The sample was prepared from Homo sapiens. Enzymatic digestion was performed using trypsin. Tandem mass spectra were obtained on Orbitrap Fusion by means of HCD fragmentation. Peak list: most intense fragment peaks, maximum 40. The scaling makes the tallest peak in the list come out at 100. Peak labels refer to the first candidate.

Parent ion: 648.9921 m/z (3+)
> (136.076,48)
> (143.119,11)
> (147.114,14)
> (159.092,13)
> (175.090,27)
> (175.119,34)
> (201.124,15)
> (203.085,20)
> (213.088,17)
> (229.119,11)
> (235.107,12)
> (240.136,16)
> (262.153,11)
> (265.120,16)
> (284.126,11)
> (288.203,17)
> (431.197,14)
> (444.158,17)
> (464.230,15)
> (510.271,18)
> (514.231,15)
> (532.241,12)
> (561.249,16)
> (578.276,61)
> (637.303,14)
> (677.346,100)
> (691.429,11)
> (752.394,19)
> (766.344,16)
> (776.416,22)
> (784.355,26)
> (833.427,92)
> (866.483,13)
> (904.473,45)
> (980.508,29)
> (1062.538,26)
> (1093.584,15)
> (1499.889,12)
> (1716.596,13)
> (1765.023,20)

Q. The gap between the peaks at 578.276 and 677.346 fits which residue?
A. The gap comes to 99.070. The residue that fits is valine (V), residue mass 99.068.

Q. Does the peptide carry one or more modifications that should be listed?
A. Negative.

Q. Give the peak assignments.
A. y1 +R = 175.119 | y2 +S = 262.153 | y4 +AM = 464.230 | y5 +N = 578.276 | y6 +V = 677.346 | y7 +V = 776.416 | y8 +G = 833.427 | y9 +A = 904.473 | y11 +SA = 1062.538 | b7 = 784.355 | y5-17 = 561.249 | b2-18 = 213.088 | b3-18 = 284.126 | b4-18 = 431.197 | b5-18 = 532.241 | b7-18 = 766.344 | AM-28 internal = 175.090 | AM internal = 203.085 | YA internal = 235.107 | TY internal = 265.120 | immonium Y = 136.076

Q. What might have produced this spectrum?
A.
1. ETAFTYAVSAAGVVNAMSR - 99%